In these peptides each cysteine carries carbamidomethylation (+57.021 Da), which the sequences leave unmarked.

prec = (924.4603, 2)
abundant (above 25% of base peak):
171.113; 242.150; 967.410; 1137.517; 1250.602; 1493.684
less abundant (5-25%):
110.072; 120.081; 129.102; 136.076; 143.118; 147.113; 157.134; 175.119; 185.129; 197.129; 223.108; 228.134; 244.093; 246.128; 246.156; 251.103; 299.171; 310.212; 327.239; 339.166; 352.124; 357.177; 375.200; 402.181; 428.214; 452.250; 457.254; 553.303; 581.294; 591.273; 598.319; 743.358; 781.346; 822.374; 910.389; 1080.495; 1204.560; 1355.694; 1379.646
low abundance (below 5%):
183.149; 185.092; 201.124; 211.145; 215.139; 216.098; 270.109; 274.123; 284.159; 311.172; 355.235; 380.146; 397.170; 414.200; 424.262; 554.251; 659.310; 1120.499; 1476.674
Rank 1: VAALNELGLGEW[Trp->Kynurenin]SEEAR
Estimated confidence: 90%
Modifications: oxidation to kynurenine on W12
Bond coverage: 14 of 16
Residues the ladder does not order: V1-A2, S13-E14
Peak assignments:
143.118: a_2
157.134: int. AL-CO
171.113: b_2
175.119: y_1
185.129: int. AL
216.098: int. NE-CO
228.134: int. LN
242.150: b_3
244.093: int. NE
246.156: y_2
299.171: int. ALN
327.239: a_4
339.166: int. LNE-H2O
355.235: b_4
357.177: int. LNE
375.200: y_3
414.200: int. NELG
428.214: int. ALNE
452.250: b_5-NH3
581.294: b_6-NH3
591.273: y_5
598.319: b_6
781.346: y_6
910.389: y_7
967.410: y_8
1080.495: y_9
1120.499: y_10-NH3
1137.517: y_10
1250.602: y_11
1379.646: y_12
1476.674: y_13-NH3
1493.684: y_13

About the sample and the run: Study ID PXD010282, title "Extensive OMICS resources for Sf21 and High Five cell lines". Species listed for the study: Spodoptera frugiperda and Trichoplusia ni. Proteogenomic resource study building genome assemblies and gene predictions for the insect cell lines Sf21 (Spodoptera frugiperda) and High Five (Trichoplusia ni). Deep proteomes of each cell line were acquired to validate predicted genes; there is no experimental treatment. Sample conditions: strain: Sf21; material: cells; extract: tryptic peptides, high pH reversed-phase prefractionated; method: MaxQuant Andromeda peak list, HCD FTMS. The protease used was trypsin. The peak lists were processed by MaxQuant, which moves fragments of known charge to their 1+ m/z.